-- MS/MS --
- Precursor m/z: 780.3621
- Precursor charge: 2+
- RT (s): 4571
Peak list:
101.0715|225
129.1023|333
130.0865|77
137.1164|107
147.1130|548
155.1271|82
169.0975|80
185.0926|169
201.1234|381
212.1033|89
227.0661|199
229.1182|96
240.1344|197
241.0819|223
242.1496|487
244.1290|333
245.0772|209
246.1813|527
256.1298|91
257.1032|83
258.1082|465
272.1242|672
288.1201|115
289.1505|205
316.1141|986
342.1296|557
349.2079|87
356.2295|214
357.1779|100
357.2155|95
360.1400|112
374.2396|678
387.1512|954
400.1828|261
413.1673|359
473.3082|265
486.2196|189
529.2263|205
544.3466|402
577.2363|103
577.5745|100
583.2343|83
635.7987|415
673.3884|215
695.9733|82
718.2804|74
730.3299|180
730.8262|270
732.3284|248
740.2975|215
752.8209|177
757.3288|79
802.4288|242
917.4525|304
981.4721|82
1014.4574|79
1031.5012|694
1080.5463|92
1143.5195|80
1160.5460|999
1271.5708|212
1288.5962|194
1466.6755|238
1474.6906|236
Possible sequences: {"[Carbamyl]-DIQENDEEAVQVK": "99%"}
Mods: carbamylation on the N-terminus
Mass error: -0.9 ppm
Source protein: 26S proteasome non-ATPase regulatory subunit 11 (PSMD11, O00231)
Species: Homo sapiens
Observed mass: 1558.710 Da
Order not shown by the fragments: D1-I2
Ions assigned: immonium Q (101.07), y1-H2O (129.10), y1-NH3 (130.09), y1 (147.11), int DE-H2O (227.07), int IQ (242.15), a2 (244.13), int DE (245.08), y2 (246.18), int QE (258.11), b2 (272.12), y3-H2O (356.23), y3-NH3 (357.22), y3 (374.24), b3 (400.18), y4 (473.31), b4 (529.23), y5 (544.35), y11-H2O²⁺ (635.80), y6 (673.39), y7 (802.43), y8 (917.45), y9 (1031.50), y10-NH3 (1143.52), y10 (1160.55), y11-NH3 (1271.57), y11 (1288.60)

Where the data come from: The specimen is from Homo sapiens. Sample conditions: material: cells; strain: 143B.TK- and its rho0 derivative (mixed); method: SILAC labelling, Q Exactive; silac mix: rho0 cells versus parental 143B.TK- cells. Cleaved with trypsin. How were the ions fragmented? By HCD.